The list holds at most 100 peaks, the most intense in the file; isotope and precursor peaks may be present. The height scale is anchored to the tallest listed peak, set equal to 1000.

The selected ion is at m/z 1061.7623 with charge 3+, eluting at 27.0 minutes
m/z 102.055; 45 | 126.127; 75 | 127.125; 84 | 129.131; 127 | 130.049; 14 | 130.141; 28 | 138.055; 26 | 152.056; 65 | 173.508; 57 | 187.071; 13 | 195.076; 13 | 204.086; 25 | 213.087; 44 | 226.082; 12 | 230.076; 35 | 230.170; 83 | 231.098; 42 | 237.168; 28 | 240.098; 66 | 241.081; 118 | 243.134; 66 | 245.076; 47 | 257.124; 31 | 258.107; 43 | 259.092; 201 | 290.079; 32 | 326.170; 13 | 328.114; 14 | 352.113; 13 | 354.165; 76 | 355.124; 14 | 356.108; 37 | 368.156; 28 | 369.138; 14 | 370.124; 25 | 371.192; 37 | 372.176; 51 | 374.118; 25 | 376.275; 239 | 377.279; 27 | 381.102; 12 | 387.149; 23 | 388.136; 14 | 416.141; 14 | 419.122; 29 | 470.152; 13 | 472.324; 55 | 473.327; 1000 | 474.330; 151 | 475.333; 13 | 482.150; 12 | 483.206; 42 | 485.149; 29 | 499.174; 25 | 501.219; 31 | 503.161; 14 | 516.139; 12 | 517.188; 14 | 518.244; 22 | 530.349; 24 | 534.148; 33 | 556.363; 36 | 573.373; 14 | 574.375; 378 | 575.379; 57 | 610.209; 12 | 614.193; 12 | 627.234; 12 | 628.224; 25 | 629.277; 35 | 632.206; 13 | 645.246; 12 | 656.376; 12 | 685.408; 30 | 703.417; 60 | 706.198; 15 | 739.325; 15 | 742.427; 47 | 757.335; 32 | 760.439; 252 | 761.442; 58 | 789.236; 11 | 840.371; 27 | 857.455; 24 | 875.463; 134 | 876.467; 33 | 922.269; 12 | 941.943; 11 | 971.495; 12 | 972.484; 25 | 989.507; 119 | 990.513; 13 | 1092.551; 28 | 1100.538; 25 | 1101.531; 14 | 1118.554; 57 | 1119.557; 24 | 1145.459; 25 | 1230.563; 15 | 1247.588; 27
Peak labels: {"102.055": "a1", "126.127": "tag reporter", "127.125": "tag reporter", "129.131": "tag reporter", "130.141": "tag reporter", "187.071": "int. GE", "230.076": "int. ND", "230.170": "whole tag", "231.098": "a2", "237.168": "y2(2+)", "240.098": "int. EQ-H2O", "241.081": "b2-H2O", "243.134": "int. EL", "245.076": "int. ED", "257.124": "int. QQ", "258.107": "int. EQ", "259.092": "b2", "290.079": "int. C[Carbamidomethyl]E", "354.165": "b3-H2O", "356.108": "int. EED-H2O", "370.124": "int. EEE-H2O", "371.192": "int. LEQ", "372.176": "b3", "374.118": "int. EED", "376.275": "y1", "377.279": "y1+i", "388.136": "int. EEE", "416.141": "int. ENDG", "419.122": "int. C[Carbamidomethyl]EE", "473.327": "y2", "474.330": "y2+i", "475.333": "y2+2i", "483.206": "b4-H2O", "501.219": "b4", "503.161": "int. EEDE", "534.148": "int. DC[Carbamidomethyl]EE", "556.363": "y3-H2O", "574.375": "y3", "575.379": "y3+i", "629.277": "b5", "685.408": "y4-H2O", "703.417": "y4", "739.325": "b6-H2O", "742.427": "y5-H2O", "757.335": "b6", "760.439": "y5", "761.442": "y5+i", "840.371": "b7-H2O", "857.455": "y6-H2O", "875.463": "y6", "876.467": "y6+i", "971.495": "y7-H2O", "972.484": "y7-NH3", "989.507": "y7", "990.513": "y7+i", "1100.538": "y8-H2O", "1118.554": "y8", "1119.557": "y8+i", "1145.459": "b10", "1230.563": "y9-NH3", "1247.588": "y9"}
Top candidate: EELEQQTDGDC[Carbamidomethyl]EEDEEEENDGETPK[TMT6plex] (prob. 99%)
Modified residues: carbamidomethylation on C11 and a TMT 6/10/11-plex tag on K25; Backbone bonds with an ion: 15 of 24

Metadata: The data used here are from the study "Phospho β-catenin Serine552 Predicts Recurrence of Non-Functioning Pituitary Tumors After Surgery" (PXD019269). organism=Homo sapiens. Conditions of this sample: material: pituitary tumour tissue; clinical group: non-functioning pituitary tumour; extract: TiO2 phosphopeptide enrichment; tmt channels: non-invasive/non-recurrent (126), invasive (127, 129), recurrent (130); fraction: bRPLC fraction 3. Digestion was done with trypsin. Fragmentation by HCD; spectra measured on LTQ Orbitrap.